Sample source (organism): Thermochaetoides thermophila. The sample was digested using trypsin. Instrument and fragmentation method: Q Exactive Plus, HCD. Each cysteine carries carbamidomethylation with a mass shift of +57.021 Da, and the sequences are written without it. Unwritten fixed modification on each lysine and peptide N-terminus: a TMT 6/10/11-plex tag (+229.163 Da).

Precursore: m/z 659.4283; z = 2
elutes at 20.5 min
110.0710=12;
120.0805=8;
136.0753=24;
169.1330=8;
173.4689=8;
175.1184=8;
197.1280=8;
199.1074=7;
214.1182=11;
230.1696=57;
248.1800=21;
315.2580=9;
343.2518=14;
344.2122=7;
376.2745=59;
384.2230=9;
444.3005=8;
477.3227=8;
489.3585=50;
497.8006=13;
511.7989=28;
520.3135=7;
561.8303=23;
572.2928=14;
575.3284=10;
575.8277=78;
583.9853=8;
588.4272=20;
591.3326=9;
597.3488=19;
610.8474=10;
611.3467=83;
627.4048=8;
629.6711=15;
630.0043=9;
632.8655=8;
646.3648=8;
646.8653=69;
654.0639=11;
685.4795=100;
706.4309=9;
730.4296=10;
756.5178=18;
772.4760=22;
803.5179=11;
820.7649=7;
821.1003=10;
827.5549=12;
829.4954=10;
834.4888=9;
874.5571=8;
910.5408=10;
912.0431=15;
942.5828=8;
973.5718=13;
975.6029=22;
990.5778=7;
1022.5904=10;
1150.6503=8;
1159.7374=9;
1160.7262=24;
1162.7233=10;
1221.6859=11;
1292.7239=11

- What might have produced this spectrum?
  ITASQVLK
Estimated confidence: 99%
Not ruled out: none in contention

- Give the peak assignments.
  cleaved tag = 230.1696 | a1 = 315.2580 | b1 = 343.2518 | y1 = 376.2745 | b2 = 444.3005 | y2 = 489.3585 | y3 = 588.4272 | b5 = 730.4296 | y5 = 803.5179 | b6 = 829.4954 | y6 = 874.5571 | b7 = 942.5828 | y7 = 975.6029

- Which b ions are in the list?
  b1, b2, b5, b6 and b7.

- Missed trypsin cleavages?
  Missed sites: 0.

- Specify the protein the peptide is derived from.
  non-specific serine/threonine protein kinase (CTHT_0023200, G0S4Q9, Chaetomium thermophilum), residues 448 to 455.

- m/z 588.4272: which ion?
  m/z 588.4272 represents y3, namely the last 3 residues (VLK), charge 1+.